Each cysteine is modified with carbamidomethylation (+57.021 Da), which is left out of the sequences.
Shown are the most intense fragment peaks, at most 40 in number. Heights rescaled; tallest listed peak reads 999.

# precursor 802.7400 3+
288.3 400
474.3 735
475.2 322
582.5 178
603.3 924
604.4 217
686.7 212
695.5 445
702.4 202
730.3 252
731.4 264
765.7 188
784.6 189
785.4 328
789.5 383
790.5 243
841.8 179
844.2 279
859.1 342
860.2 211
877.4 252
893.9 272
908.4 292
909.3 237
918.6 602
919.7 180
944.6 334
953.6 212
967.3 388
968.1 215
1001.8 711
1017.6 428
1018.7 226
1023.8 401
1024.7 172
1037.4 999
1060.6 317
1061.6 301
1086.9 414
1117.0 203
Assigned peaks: [(288.3, "y2 +LR"), (474.3, "y4 +GE"), (603.3, "y5 +E"), (702.4, "y6 +V"), (789.5, "y7 +S"), (918.6, "y8 +E"), (1017.6, "y9 +V"), (765.7, "y14^2+"), (730.3, "b7"), (877.4, "b8 +F"), (695.5, "b13^2+"), (967.3, "b18^2+"), (1117.0, "b21^2+ +GEL"), (686.7, "b13-H2O^2+"), (844.2, "b16-H2O^2+"), (475.2, "y4 M+1"), (604.4, "y5 M+1"), (790.5, "y7 M+1"), (919.7, "y8 M+1"), (1018.7, "y9 M+1")]
Best hit: AVVEETTFALDNVVESVEGELR (99%)
Mods: none
Monoisotopic mass: 2405.1962 Da
Intensity explained: 52%
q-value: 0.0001
Protein: Pentacotripeptide-repeat region of PRORP domain-containing protein (Tb10.389.0260, Q388S7)
Organism: Trypanosoma brucei
Neutral mass: 2405.198 Da

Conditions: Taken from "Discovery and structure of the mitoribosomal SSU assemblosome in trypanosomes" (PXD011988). The specimen is from Trypanosoma brucei brucei TREU927. The sample: strain: TREU927; material: affinity-purified mitoribosomal small subunit assembly intermediate. Enzymatic digestion was performed using trypsin. Data acquired on LTQ Orbitrap Elite. Fragments were measured at unit resolution, so match them within 0.5 m/z.